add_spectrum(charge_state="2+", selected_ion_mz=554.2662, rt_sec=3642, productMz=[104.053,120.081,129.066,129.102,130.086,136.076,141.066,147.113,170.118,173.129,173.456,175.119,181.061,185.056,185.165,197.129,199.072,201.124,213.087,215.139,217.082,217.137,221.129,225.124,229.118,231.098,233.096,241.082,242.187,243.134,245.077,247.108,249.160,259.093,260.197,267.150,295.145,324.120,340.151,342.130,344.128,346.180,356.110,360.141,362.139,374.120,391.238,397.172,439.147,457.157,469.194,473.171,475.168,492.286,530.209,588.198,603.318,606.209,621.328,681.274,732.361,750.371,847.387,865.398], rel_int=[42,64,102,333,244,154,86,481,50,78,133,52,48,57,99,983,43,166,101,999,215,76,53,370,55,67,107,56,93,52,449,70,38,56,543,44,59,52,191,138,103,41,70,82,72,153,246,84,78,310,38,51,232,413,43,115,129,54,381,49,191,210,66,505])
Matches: {"ELDEETMLK": "99%"}
PTMs: none
Theoretical neutral mass: 1106.5165 Da
Mass error: +1.2 ppm
Share of listed intensity explained: 71%
Bond coverage: 7 of 8
Protein match: Polyribonucleotide nucleotidyltransferase (pnp, Q8RIA1)
Protein positions: 199-207
Precursor neutral mass: 1106.518 Da
Residues the ladder does not order: E1-L2
Annotated peaks: 147.113 = y1; 260.197 = y2; 391.238 = y3; 492.286 = y4; 621.328 = y5; 750.371 = y6; 865.398 = y7; 243.134 = b2; 129.102 = y1-H2O; 130.086 = y1-NH3; 242.187 = y2-H2O; 603.318 = y5-H2O; 732.361 = y6-H2O; 847.387 = y7-H2O; 225.124 = b2-H2O; 340.151 = b3-H2O; 469.194 = b4-H2O; 215.139 = a2; 201.124 = LD-CO internal; 213.087 = ET-H2O internal; 217.082 = DE-CO internal; 229.118 = LD internal; 231.098 = ET internal; 233.096 = TM internal; 241.082 = EE-H2O internal; 245.077 = DE internal; 259.093 = EE internal; 342.130 = EET-H2O internal; 344.128 = ETM-H2O internal; 346.180 = TML internal; 356.110 = DEE-H2O internal; 360.141 = EET internal; 362.139 = ETM internal; 374.120 = DEE internal; 475.168 = DEET internal; 104.053 = imm. M

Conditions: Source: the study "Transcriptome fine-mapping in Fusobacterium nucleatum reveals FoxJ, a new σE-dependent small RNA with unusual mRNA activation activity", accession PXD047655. The sample was obtained from Fusobacterium nucleatum subsp. nucleatum ATCC 23726. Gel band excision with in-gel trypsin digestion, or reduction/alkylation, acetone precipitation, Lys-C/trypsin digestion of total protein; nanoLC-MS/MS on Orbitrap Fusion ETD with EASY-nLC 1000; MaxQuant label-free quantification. The sample: strain: ATCC 23726; material: cells; genome: NZ_CP028109.1. Digest: trypsin. For these measurements the instrument was Orbitrap Fusion and fragmentation was done by HCD.